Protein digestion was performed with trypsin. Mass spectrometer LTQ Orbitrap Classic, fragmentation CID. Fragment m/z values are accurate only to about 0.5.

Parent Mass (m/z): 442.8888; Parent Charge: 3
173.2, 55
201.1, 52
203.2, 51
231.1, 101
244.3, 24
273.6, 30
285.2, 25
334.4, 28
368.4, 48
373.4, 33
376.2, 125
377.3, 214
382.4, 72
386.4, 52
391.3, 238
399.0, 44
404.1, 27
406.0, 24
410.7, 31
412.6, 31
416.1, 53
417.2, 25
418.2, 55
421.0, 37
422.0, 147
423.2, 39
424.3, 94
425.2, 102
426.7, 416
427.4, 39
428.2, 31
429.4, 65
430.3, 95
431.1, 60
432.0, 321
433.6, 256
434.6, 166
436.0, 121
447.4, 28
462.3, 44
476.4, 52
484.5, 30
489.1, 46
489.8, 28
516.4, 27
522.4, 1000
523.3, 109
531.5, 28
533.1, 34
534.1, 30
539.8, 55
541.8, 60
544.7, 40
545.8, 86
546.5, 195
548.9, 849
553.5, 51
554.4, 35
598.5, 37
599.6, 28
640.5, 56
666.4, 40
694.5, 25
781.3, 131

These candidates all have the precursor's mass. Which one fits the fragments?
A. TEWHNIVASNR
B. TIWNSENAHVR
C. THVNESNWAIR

Option A: TEWHNIVASNR. Matched b and y ion counts: 12 for A, 0 for B and 7 for C.

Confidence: almost certain
Fragment assignments:
y9++ 548.9
b7-H2O++ 432.0
b6++ 391.3
y5 546.5
b6 781.3
y3 376.2
b2 231.1
y4-NH3 430.3
a2 203.2